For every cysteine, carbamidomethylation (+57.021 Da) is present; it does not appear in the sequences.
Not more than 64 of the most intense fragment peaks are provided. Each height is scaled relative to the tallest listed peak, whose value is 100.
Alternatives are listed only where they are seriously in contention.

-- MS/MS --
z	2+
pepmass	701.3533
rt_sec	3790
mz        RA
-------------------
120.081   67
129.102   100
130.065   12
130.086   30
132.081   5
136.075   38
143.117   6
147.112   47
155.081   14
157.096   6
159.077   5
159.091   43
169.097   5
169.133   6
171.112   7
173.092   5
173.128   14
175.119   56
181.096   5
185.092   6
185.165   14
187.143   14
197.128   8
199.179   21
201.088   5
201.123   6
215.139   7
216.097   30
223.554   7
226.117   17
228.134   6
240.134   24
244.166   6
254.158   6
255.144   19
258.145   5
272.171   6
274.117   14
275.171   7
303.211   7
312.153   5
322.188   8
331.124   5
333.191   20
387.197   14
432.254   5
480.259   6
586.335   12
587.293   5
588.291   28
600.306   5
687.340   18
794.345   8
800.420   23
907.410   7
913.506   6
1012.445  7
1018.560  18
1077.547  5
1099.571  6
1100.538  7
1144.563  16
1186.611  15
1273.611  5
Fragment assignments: 120.081 imm. F; 129.102 y1-H2O; 130.086 y1-NH3; 136.075 imm. Y; 147.112 y1; 159.091 imm. W; 240.134 b2-H2O; 258.145 b2; 312.153 b3-NH3; 333.191 y2; 480.259 y3; 1144.563 y9; 1273.611 y10
Assignment: KEAEYTLSFWK
ID confidence: confident, 99%
Could also be: nothing close
Chemical formula: C67H96N14O19
Mass error: -4.0 ppm
Share of listed intensity explained: 43%
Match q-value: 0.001
Protein match: Alsin (Als2, Q920R0)
Taxon: Mus musculus
Stretches of unproven order: A3-S8

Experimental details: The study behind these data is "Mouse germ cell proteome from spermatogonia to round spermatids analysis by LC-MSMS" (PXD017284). Taxon: Mus musculus. Recorded for this sample: material: male germ cells; fraction: fraction 4. Digestion of the proteins employed trypsin. The peptide ions were fragmented by HCD; the mass spectrometer was Q Exactive HF.